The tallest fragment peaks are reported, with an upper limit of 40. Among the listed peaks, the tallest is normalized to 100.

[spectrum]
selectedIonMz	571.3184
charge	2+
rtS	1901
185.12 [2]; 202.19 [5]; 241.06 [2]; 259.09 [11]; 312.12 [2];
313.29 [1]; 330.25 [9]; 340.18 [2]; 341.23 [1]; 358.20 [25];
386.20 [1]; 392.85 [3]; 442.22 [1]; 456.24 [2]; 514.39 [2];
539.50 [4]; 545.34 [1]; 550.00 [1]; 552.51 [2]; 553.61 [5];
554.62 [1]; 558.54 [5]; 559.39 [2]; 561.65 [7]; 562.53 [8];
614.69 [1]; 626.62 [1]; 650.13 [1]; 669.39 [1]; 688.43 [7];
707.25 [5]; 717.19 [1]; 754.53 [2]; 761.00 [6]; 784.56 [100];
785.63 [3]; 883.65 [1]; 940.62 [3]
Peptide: NSGVPQGTLIR
Assignment confidence: 0.99
Modifications: none; Monoisotopic mass: 1140.6251 Da; Share of listed intensity explained: 71%; Bond coverage: 3 of 10; Order taken from the database: N1-S2, P5-R11
Marked peaks:
202.19: b2
259.09: b3
330.25: a4
340.18: b4-H2O
358.20: b4
392.85: y7++
562.53: precursor-H2O++
784.56: y7
785.63: y7 isotope
940.62: y9

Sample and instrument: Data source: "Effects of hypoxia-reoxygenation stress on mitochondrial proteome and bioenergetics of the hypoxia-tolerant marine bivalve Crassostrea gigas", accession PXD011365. Organism of origin: Magallana gigas. The sample: material: gill mitochondria. Cleaved with trypsin. Method used for fragmentation: CID. Expect fragment mass errors of up to 0.5 m/z.